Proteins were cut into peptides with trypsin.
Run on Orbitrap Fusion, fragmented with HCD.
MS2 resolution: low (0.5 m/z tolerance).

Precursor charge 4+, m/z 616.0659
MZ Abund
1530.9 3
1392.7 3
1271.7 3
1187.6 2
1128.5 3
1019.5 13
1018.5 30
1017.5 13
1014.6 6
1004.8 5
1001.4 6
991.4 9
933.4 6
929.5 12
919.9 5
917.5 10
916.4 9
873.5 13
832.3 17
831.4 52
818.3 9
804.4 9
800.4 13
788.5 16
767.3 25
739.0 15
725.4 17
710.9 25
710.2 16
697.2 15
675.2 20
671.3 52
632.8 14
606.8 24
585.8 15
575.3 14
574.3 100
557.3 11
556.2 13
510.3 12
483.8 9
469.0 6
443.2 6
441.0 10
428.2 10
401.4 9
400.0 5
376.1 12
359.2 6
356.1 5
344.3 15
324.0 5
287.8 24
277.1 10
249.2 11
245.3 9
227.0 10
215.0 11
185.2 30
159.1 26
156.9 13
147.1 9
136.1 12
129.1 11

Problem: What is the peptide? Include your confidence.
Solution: RMAGMKESQISAEIELLPTNDK
Posterior probability: 99%
Other contenders: -

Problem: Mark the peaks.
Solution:
y1 147.1
y3 376.1
y5 574.3
y5^2 287.8
y6^2 344.3
y7 800.4
y8 929.5
y20^3 725.4
b6 675.2
b7 804.4
b9^2 510.3
b13^2 710.2
b14^2 767.3
b15^2 831.4
y5-18 556.2
y18-18^2 1014.6
b9-18 1001.4
a9 991.4
a1 or y1-18 129.1
y5 isotope 575.3